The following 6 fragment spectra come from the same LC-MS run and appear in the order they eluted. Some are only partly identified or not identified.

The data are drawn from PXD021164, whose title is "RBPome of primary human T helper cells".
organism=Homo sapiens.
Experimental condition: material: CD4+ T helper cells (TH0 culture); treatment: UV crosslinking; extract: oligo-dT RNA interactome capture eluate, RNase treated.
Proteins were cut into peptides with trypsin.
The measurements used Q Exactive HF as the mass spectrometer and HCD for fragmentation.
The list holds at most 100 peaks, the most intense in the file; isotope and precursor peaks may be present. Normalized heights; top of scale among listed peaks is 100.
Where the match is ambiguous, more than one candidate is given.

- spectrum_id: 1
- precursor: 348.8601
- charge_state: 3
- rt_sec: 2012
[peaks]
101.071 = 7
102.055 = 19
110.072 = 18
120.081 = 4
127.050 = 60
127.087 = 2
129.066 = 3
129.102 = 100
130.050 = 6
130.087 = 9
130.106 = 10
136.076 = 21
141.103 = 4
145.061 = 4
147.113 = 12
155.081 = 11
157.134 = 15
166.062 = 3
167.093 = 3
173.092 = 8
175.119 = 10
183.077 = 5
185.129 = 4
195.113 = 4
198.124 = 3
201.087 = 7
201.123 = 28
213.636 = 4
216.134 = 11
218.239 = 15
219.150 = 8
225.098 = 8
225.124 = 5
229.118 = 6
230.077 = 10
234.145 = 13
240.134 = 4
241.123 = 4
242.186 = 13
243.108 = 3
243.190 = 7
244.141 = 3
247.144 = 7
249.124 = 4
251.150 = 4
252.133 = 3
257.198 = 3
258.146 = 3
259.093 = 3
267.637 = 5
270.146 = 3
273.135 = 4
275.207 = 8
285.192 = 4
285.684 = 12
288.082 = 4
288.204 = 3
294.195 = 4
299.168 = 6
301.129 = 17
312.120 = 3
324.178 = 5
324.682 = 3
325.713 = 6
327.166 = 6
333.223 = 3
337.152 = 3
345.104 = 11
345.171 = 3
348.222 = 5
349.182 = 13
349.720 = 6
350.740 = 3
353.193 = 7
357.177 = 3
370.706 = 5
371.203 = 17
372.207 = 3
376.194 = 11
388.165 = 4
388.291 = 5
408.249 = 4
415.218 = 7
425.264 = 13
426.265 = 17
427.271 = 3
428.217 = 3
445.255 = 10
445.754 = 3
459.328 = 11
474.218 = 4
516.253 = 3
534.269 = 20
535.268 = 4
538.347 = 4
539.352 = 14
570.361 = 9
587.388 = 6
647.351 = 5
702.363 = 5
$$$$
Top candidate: (+57.02)-GDDLQAIKK
Posterior probability: 20%
Lower-ranked matches: GD(+57.02)DLQAIKK (15%)
Ions assigned, assuming the first: imm. Q = 101.071, y1-H2O = 129.102, y1-NH3 = 130.087, y1-H2O isotope = 130.106, y1 = 147.113, b2 = 230.077, y2-H2O = 257.198, y2 = 275.207, y5-NH3++ = 285.684, y5++ = 294.195, b3 = 345.104, y6++ = 350.740, y3 = 388.291, y7++ = 408.249, y4 = 459.328, y5-NH3 = 570.361, y5 = 587.388

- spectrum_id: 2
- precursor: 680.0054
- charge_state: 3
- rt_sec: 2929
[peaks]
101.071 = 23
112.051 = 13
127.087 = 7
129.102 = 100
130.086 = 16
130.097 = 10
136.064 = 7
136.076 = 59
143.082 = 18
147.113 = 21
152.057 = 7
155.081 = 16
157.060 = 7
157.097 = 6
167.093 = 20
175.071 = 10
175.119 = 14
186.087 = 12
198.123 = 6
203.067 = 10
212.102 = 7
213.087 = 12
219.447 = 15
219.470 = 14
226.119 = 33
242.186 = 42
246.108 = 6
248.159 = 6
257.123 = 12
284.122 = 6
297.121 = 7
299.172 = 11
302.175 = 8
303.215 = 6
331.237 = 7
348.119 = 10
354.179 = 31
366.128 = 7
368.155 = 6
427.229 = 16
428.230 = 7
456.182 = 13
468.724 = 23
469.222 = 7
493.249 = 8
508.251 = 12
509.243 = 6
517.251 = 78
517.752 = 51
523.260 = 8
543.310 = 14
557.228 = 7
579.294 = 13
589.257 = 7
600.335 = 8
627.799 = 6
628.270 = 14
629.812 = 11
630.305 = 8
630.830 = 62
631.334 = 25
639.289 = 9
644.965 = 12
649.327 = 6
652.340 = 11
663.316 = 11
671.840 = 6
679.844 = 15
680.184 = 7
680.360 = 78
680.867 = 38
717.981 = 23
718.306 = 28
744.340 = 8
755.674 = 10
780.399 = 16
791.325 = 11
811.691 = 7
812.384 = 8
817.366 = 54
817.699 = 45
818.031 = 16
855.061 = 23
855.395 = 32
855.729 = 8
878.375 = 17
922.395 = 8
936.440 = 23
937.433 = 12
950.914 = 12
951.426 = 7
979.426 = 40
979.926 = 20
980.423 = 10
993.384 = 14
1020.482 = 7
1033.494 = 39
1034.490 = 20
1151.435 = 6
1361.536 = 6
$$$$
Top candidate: IGQQPQQPGAPPQQD(+57.02)YTK
Posterior probability: 35%
Ions assigned: imm. Q = 101.071, y1-H2O = 129.102, y1-NH3 = 130.086, imm. Y = 136.076, y1 = 147.113, internal PGA = 226.119, y2 = 248.159, b3 = 299.172, internal QQP = 354.179, b4 = 427.229, b4 isotope = 428.230, y7++ = 468.724, y7++ isotope = 469.222, internal PQQPG = 508.251, y8++ = 517.251, y8++ isotope = 517.752, y11++ = 629.812, b6 = 652.340, b7 = 780.399, y7 = 936.440, y8 = 1033.494, y8 isotope = 1034.490

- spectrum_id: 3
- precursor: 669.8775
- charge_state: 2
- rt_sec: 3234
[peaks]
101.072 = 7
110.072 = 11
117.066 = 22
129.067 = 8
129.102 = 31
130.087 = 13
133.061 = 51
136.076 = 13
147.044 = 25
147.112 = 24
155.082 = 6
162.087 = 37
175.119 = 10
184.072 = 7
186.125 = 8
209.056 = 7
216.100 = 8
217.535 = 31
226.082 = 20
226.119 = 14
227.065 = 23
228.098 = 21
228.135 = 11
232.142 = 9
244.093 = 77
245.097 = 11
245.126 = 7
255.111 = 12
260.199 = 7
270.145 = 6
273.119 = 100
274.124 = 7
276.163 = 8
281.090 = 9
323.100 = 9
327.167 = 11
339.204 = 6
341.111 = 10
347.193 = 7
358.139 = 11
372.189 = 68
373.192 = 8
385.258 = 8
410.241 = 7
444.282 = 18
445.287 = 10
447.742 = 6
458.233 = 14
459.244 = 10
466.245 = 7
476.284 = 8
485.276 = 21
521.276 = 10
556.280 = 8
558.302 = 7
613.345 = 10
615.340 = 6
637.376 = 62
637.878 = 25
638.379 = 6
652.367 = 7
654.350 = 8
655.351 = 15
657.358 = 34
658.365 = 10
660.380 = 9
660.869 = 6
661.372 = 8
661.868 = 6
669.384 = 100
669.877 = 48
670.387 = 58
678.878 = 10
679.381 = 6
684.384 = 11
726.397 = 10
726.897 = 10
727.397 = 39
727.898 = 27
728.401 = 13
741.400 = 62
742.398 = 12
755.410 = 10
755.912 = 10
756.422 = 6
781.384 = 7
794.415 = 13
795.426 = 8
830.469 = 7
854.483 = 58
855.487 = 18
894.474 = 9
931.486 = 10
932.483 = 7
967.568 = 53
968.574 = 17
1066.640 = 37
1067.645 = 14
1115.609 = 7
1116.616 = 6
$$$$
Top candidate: (+57.02)-SQVILGAHSITR
Posterior probability: 70%
Ions assigned: imm. Q = 101.072, imm. H = 110.072, a1 = 117.066, y1 = 175.119, a2 = 245.126, b2-H2O = 255.111, b2 = 273.119, b2 isotope = 274.124, y2 = 276.163, b3 = 372.189, b3 isotope = 373.192, y4 = 476.284, b4 = 485.276, y5 = 613.345, b6-H2O = 637.376, b6-H2O isotope = 638.379, precursor-H2O++ = 660.869, precursor-NH3++ = 661.372, precursor-NH3++ isotope = 661.868, precursor++ = 669.877, y6 = 684.384, y7 = 741.400, y7 isotope = 742.398, y8 = 854.483, y8 isotope = 855.487, y9 = 967.568, y9 isotope = 968.574, y10 = 1066.640, y10 isotope = 1067.645

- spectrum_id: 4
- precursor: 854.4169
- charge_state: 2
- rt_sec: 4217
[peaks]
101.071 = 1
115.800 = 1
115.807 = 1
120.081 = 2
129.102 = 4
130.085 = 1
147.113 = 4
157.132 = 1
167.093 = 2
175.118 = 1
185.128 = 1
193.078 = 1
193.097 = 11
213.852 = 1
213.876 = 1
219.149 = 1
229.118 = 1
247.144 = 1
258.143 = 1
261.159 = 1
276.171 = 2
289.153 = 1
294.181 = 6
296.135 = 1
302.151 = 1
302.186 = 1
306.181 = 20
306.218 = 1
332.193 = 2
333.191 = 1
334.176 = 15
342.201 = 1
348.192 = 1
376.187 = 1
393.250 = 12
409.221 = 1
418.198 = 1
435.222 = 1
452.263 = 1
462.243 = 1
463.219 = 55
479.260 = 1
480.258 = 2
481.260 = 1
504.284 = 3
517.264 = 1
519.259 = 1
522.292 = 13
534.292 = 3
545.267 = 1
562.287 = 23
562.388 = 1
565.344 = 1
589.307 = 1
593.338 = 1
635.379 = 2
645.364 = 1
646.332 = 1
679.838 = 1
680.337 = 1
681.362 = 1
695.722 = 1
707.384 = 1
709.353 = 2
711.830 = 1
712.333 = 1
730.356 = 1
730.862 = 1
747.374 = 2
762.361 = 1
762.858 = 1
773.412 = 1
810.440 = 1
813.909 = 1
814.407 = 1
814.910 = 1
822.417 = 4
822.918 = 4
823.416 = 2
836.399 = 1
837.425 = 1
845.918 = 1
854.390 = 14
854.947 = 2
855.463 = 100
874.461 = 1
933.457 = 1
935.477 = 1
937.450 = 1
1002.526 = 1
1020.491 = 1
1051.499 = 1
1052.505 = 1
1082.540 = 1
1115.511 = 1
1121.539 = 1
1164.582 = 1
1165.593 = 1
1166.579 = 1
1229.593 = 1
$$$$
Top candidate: AITH(+57.02)LNNNFM(+15.99)FGQK
Posterior probability: 40%
Ions assigned: imm. Q = 101.071, imm. F = 120.081, y1-H2O = 129.102, y1-NH3 = 130.085, y1 = 147.113, a2 = 157.132, b2 = 185.128, y2-NH3 = 258.143, y3 = 332.193, a4 = 452.263, b4-H2O = 462.243, y4 = 479.260, b4 = 480.258, b4 isotope = 481.260, a5 = 565.344, b5 = 593.338, y11-CH4SO++ = 679.838, y11-CH4SO++ isotope = 680.337, b6 = 707.384, y11++ = 711.830, y11++ isotope = 712.333, y12-CH4SO++ = 730.356, y12-CH4SO++ isotope = 730.862, y12++ = 762.361, y12++ isotope = 762.858, precursor-CH4SO++ = 822.417, precursor-CH4SO++ isotope = 822.918, y7-CH4SO = 823.416, precursor-NH3++ = 845.918, b8 = 935.477, y8-CH4SO = 937.450, y9-CH4SO = 1051.499, y9-CH4SO isotope = 1052.505, b9 = 1082.540, y9 = 1115.511, y10-CH4SO = 1164.582, y10-CH4SO isotope = 1165.593, b10 = 1229.593

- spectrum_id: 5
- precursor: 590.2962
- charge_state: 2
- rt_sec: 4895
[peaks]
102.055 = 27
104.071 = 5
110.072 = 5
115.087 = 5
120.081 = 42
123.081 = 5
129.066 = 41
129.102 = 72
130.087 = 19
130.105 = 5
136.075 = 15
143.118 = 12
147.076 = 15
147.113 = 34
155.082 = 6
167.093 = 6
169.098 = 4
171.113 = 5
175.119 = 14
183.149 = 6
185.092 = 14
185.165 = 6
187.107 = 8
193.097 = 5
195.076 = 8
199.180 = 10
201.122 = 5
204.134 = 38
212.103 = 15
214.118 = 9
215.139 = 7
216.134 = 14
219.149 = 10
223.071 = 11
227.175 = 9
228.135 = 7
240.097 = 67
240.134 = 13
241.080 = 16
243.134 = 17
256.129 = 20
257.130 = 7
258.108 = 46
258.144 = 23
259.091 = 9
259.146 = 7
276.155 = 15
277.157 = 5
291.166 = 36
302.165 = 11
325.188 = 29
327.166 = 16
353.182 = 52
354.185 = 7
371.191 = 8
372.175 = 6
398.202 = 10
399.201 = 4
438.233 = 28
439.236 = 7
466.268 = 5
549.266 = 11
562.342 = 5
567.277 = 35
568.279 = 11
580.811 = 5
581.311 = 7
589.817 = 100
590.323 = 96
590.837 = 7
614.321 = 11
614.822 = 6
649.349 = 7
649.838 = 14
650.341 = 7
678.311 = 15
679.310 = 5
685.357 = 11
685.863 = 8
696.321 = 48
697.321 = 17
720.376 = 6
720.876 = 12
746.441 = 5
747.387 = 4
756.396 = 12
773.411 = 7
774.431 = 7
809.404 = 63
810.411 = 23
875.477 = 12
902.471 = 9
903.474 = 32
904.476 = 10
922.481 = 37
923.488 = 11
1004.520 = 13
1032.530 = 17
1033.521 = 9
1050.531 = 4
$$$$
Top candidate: no confident match

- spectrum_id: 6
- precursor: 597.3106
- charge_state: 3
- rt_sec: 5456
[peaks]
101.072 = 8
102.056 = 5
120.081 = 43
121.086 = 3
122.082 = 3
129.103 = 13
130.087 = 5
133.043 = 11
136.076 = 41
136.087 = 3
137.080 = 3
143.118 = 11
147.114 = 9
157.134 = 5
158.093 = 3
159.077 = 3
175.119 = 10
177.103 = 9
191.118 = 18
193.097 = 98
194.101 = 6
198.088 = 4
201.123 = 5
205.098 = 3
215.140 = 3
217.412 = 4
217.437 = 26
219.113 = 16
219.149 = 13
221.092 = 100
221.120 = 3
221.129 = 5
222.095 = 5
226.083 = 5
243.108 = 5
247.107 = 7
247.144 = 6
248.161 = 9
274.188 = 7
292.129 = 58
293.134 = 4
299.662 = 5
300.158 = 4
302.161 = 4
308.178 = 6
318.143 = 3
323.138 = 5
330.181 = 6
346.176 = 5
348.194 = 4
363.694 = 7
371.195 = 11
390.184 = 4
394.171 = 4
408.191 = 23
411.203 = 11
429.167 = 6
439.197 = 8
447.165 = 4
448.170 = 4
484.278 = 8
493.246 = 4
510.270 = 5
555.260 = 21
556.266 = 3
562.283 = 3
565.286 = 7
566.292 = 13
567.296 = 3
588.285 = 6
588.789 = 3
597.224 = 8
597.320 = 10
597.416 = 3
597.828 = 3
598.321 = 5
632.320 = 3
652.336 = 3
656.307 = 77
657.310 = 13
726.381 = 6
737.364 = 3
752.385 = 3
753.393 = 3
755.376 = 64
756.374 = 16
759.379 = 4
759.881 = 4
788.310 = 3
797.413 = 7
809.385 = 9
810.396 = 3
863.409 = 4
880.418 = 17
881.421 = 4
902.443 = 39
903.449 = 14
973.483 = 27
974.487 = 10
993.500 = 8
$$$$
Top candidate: (+57.02)-IEAINQAIANEYEVR
Posterior probability: 25%
Lower-ranked matches: IE(+57.02)AINQAIANEYEVR (10%)
Ions assigned, assuming the first: imm. Q = 101.072, imm. E = 102.056, imm. Y = 136.076, imm. Y isotope = 137.080, a1 = 143.118, y1-NH3 = 158.093, y1 = 175.119, y2 = 274.188, b2 = 300.158, b3 = 371.195, b4 = 484.278, y4 = 566.292, y4 isotope = 567.296, y10-NH3++ = 588.285, y10-NH3++ isotope = 588.789, b6 = 726.381, y13-NH3++ = 737.364, b7 = 797.413, y6 = 809.385, y7 = 880.418, y7 isotope = 881.421, y8 = 993.500